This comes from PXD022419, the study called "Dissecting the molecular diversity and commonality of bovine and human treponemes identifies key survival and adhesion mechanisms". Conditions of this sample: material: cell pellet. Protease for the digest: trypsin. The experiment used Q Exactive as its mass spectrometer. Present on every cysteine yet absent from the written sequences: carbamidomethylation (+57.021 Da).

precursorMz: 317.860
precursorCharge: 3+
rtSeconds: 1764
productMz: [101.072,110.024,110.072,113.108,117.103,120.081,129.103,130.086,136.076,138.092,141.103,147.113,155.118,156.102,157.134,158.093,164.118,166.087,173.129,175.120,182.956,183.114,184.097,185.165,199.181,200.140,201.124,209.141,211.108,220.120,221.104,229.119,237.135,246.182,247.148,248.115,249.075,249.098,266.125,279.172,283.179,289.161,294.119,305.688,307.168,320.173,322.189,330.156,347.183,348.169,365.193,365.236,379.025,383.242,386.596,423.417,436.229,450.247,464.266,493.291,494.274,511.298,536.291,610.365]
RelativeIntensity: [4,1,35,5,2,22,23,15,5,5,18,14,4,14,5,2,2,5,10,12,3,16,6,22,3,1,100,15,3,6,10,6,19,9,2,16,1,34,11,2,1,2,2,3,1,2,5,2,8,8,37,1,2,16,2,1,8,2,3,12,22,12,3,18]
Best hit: DLIVQHVK
Posterior probability: 99%
Other contenders: none found
Modified residues: none; Explained intensity: 50%; Bond coverage: 6 of 7
Annotation: 147.113 y1; 246.182 y2; 383.242 y3; 511.298 y4; 610.365 y5; 305.688 y5 2+; 229.119 b2; 129.103 y1-H2O; 130.086 y1-NH3; 493.291 y4-H2O; 494.274 y4-NH3; 211.108 b2-H2O; 201.124 a2; 365.193 internal-VQH; 464.266 internal-VQHV; 101.072 immonium Q; 110.072 immonium H